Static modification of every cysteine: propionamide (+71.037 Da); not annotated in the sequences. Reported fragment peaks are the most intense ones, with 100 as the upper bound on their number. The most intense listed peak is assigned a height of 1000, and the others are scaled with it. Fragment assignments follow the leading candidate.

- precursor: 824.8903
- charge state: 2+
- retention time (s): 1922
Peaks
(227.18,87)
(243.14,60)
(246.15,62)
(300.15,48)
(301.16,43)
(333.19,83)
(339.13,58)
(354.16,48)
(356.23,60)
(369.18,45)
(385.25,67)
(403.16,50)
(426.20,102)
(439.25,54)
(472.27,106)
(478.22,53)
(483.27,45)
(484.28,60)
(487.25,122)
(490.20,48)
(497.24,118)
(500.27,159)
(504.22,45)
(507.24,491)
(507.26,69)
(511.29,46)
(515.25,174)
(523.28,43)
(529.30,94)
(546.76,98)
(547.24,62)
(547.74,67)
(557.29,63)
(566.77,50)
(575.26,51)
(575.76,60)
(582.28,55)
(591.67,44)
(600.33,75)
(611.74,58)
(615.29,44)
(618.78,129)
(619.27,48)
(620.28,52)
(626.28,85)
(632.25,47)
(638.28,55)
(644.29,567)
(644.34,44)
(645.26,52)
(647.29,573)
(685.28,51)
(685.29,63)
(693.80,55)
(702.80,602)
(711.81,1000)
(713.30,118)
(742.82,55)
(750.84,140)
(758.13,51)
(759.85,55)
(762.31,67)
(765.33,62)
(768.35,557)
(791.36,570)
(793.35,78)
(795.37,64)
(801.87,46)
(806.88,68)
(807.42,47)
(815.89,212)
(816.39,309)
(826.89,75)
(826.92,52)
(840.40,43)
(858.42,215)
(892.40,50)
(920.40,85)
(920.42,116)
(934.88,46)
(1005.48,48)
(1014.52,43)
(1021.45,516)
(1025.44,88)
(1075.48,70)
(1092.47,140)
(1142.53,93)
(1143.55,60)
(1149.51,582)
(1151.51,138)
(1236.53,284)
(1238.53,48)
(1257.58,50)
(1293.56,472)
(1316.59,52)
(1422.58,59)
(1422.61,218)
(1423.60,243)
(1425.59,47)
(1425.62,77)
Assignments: 246.15 y(2) +AR | 333.19 y(3) +S | 507.24 y(4) +C | 644.29 y(5) +H | 791.36 y(6) +F | 920.40 y(7) +E | 1021.45 y(8) +T | 1092.47 y(9) +A | 546.76 y(9)^2 | 1149.51 y(10) +G | 575.26 y(10)^2 | 1236.53 y(11) +S | 618.78 y(11)^2 | 1293.56 y(12) +G | 647.29 y(12)^2 | 1422.61 y(13) +E | 711.81 y(13)^2 | 768.35 y(14)^2 +L | 227.18 b(2) +IL | 500.27 b(5) +EGS | 557.29 b(6) +G | 858.42 b(9) +ATE | 1005.48 b(10) +F | 1142.53 b(11) +H | 1316.59 b(12) +C | 490.20 y(4)-NH3 | 626.28 y(5)-H2O | 1075.48 y(9)-NH3 | 638.28 y(12)-H2O^2 | 702.80 y(13)-H2O^2 | 759.85 y(14)-NH3^2 | 840.40 b(9)-H2O | 472.27 a(5) | 529.30 a(6) | 815.89 precursor-H2O^2 | 816.39 precursor-NH3^2 | 575.76 y(10)^2 isotope
Rank 1: ILEGSGATEFHCSAR (99%)
PTMs: only the fixed ones | Chemical formula: C69H109N21O24S | Precursor mass error: -0.9 ppm | Share of listed intensity explained: 68% | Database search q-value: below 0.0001 | Protein: Copper homeostasis protein cutC homolog (CUTC, Q9NTM9) | Protein positions: 212-226 | Organism: Homo sapiens | Residues the ladder does not order: A14-R15

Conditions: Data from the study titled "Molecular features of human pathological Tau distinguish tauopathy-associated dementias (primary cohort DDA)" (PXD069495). Origin (species): Homo sapiens. Sample conditions: material: cerebral cortex; clinical group: chronic traumatic encephalopathy; extract: sarkosyl-insoluble fraction. Proteolytic enzyme: trypsin. Instrument | timsTOF Pro.